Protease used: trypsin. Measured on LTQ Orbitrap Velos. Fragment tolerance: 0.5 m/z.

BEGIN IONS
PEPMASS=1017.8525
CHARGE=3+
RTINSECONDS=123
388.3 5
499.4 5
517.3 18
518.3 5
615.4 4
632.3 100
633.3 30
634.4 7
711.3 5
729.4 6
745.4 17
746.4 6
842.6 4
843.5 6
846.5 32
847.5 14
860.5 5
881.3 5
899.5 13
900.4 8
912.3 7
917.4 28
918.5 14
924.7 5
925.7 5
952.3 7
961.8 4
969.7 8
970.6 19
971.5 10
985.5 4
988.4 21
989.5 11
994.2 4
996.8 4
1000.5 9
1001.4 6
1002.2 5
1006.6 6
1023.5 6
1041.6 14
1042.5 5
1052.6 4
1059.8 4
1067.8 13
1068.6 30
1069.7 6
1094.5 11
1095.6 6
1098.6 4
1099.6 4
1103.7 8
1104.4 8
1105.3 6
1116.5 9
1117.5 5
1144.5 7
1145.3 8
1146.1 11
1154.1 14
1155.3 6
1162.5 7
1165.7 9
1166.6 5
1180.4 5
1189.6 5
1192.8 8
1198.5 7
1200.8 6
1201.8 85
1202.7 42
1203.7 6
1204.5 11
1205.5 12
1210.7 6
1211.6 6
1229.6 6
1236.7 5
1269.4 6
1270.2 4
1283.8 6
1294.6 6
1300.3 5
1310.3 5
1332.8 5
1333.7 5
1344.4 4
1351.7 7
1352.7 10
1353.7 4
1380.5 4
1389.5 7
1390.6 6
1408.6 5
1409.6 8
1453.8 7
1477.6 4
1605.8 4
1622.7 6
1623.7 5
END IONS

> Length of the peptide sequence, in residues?
It contains 30 residues.

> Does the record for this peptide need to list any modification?
The answer is no.

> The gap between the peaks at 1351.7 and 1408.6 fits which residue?
The gap comes to 56.9. The residue that fits is glycine (G), residue mass 57.0.

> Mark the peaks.
y3 388.3 | y4 517.3 | y4 M+1 518.3 | y5 632.3 | y5 M+1 633.3 | b8-H2O 711.3 | b8 729.4 | y6 745.4 | y7 846.5 | y7 M+1 847.5 | b10 899.5 | b10 M+1 900.4 | y8 917.4 | y8 M+1 918.5 | y17^2 924.7 | b11 or y9-H2O 970.6 | y9 988.4 | y9 M+1 989.5 | y19^2 or b12 1041.6 | b23-H2O^2 1094.5 | y10-H2O 1098.6 | y10 1116.5 | y10 M+1 1117.5 | b24^2 1154.1 | b25-H2O^2 1201.8 | b13 1204.5 | y11-H2O 1211.6 | y11 1229.6 | b14 1351.7 | b15 1408.6 | b17 1622.7 | b17 M+1 1623.7

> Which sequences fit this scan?
  EVGEATAAGLAAYFGTLEALQAATIDELQK | 99%

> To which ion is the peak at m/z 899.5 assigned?
The peak at m/z 899.5 is assigned to b10, which represents the first 10 residues (EVGEATAAGL), charge 1+.

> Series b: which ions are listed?
b8, b10, b13, b14, b15, b17 and b24.